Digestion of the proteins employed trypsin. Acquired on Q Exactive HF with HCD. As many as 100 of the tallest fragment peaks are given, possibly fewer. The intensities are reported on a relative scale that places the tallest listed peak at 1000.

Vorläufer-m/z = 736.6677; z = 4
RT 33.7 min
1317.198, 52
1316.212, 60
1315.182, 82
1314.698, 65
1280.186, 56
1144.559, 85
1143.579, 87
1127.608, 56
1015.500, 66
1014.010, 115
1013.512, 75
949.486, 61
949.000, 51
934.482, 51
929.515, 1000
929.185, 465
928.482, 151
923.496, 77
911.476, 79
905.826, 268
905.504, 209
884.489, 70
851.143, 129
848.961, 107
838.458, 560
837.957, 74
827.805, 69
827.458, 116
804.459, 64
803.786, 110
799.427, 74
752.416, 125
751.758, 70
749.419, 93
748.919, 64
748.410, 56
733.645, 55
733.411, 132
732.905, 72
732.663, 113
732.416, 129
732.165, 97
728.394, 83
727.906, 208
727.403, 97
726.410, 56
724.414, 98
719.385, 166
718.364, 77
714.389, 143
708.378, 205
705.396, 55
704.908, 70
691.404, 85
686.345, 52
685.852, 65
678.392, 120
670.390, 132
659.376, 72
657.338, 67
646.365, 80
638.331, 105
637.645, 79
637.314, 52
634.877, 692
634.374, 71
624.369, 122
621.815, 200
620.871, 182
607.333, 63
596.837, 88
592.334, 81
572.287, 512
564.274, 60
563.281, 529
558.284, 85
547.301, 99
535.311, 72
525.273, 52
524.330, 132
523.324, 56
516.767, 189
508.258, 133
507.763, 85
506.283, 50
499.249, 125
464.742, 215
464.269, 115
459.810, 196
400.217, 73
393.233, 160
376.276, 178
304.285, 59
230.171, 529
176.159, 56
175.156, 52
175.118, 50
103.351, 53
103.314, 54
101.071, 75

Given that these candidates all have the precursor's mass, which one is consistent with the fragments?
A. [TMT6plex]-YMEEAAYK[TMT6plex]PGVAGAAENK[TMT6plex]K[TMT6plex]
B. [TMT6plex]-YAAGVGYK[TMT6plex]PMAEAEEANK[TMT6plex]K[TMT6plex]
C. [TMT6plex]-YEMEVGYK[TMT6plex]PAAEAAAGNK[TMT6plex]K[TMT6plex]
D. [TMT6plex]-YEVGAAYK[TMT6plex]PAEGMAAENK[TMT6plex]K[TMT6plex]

B fits best. The counts of b and y ions that match are 5 for A, 24 for B, 4 for C and 7 for D.

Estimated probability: 0.99
Peak annotations: 376.276 (y_1) | 459.810 (y_4^2) | 524.330 (y_5^2) | 624.369 (y_7^2) | 724.414 (y_9^2) | 838.458 (y_11^2) | 678.392 (y_12^3) | 751.758 (y_14^3) | 803.786 (y_16^3) | 827.458 (y_17^3) | 851.143 (y_18^3) | 393.233 (b_1) | 464.269 (b_2) | 535.311 (b_3) | 592.334 (b_4) | 691.404 (b_5) | 748.410 (b_6) | 911.476 (b_7) | 634.877 (b_8^2) | 748.919 (b_10^2) | 848.961 (b_12^2) | 884.489 (b_13^2) | 949.000 (b_14^2) | 1013.512 (b_15^2) | 732.165 (precursor-H2O^4) | 732.416 (precursor-NH3^4) | 749.419 (internal YK[TMT6plex]PM) | 230.171 (intact tag) | 732.663 (precursor-NH3^4 iso1) | 1014.010 (b_15^2 iso1)